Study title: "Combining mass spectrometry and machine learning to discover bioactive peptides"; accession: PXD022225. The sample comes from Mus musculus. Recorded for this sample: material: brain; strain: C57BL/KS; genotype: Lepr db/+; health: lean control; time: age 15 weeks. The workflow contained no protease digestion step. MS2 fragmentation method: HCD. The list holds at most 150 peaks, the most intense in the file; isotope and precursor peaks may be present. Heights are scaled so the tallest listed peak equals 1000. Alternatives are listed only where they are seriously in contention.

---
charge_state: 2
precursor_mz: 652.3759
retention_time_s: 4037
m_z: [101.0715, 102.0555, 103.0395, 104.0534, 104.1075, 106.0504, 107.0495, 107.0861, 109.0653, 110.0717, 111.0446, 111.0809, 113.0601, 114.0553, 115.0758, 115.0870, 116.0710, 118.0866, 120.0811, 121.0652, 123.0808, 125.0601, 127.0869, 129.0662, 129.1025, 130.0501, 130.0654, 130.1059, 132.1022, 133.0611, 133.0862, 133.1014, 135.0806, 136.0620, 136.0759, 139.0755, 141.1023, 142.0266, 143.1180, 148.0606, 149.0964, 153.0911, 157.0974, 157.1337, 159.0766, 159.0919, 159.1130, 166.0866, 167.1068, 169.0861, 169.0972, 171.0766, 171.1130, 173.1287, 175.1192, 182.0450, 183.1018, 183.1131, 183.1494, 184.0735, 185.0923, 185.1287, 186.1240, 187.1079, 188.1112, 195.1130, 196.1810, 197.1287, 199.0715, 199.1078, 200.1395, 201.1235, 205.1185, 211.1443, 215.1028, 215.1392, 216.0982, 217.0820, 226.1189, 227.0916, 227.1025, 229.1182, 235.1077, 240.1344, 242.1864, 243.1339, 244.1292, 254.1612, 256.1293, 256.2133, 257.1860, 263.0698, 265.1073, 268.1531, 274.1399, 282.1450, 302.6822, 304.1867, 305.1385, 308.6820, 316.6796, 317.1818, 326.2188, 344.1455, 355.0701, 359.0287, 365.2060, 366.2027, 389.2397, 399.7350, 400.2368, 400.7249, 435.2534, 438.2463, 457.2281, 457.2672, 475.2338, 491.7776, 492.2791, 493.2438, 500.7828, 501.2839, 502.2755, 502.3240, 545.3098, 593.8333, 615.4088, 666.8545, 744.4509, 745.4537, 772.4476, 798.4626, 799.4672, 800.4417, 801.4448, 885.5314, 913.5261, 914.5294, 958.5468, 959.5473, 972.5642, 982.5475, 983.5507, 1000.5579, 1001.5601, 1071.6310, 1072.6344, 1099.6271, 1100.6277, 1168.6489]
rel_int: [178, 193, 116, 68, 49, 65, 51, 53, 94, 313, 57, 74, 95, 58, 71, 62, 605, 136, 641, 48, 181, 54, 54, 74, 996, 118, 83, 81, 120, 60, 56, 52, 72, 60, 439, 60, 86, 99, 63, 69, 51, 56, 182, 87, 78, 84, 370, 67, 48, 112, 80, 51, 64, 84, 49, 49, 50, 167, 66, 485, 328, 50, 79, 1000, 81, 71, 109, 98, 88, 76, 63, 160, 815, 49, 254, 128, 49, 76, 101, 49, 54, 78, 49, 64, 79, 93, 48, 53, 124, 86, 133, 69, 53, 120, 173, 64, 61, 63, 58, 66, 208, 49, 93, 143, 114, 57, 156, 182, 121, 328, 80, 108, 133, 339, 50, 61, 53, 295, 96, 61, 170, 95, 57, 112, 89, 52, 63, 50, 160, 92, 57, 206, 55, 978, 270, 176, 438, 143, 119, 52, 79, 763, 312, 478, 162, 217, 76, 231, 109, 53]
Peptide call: (+42.01)-AAPRPPPAISVSV, near certain
Molecular formula: C59H98N16O17; Precursor error: +5.9 ppm; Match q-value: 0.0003; Species: Mus musculus; Neutral mass: 1302.737 Da; Order taken from the database: none
Fragment assignments: [(187.1079, "y2-H2O"), (800.4417, "b8"), (205.1185, "y2"), (982.5475, "b10-H2O"), (1000.5579, "b10"), (913.5261, "b9"), (438.2463, "b4"), (185.0923, "b2"), (983.5507, "b10-H2O isotope"), (491.7776, "b10-H2O^2"), (801.4448, "b8 isotope"), (1099.6271, "b11"), (1071.6310, "a11"), (316.6796, "b6^2"), (157.0974, "a2"), (885.5314, "a9"), (274.1399, "int SVS"), (500.7828, "b10^2"), (1001.5601, "b10 isotope"), (365.2060, "b7^2"), (914.5294, "b9 isotope"), (118.0866, "y1"), (256.1293, "int SVS-H2O"), (1100.6277, "b11 isotope"), (400.7249, "b8^2"), (492.2791, "b10-H2O^2 isotope"), (501.2839, "b10^2 isotope"), (188.1112, "y2-H2O isotope"), (972.5642, "a10"), (1072.6344, "a11 isotope"), (282.1450, "b3"), (304.1867, "y3"), (457.2672, "b9^2"), (114.0553, "b1"), (772.4476, "a8"), (1168.6489, "b12-H2O"), (593.8333, "b12^2"), (317.1818, "b6^2 isotope")]